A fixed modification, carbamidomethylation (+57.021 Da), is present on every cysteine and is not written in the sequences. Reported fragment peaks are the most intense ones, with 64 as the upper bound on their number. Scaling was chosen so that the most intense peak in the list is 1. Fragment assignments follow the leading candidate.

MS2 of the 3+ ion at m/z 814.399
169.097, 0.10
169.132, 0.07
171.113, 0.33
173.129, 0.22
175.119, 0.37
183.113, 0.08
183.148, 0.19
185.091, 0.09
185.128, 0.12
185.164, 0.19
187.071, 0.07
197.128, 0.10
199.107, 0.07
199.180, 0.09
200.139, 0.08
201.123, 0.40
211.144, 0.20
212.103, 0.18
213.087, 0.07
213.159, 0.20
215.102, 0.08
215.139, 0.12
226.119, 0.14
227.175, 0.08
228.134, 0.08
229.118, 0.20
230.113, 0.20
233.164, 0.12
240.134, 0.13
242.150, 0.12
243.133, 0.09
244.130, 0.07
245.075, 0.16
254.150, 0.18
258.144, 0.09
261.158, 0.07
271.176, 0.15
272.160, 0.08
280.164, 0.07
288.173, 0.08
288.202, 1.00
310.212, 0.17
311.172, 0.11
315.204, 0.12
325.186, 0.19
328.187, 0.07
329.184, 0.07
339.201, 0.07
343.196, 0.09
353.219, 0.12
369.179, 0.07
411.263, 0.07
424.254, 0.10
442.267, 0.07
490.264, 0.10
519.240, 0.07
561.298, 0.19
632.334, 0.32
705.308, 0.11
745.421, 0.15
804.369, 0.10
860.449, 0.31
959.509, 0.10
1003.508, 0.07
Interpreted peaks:
ion	m/z
y1 +R	175.119
y2 +L	288.202
y4 +SD	490.264
y5 +A	561.298
y6 +A	632.334
y7 +L	745.421
y8 +D	860.449
y9 +V	959.509
b2 +AV	171.113
b3 +A	242.150
b4 +S	329.184
b5 +L	442.267
y2-NH3	271.176
b4-H2O	311.172
b5-H2O	424.254
internal-AAS-H2O	212.103
internal-AAS	230.113
internal-VAS-H2O	240.134
internal-ASL-H2O	254.150
internal-VAS	258.144
internal-ASL	272.160
internal-VDL	328.187
internal-LAAS	343.196
ID: AVASLIDEYFSNGDVDLAASDLR
Reliability: high
Modified residues: none; Bond coverage: 12 of 22; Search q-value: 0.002; Order not fixed by the main ion series: A1-V2, I6-D14, S20-D21

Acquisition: The peptides result from digestion with trypsin. Which fragmentation method? HCD.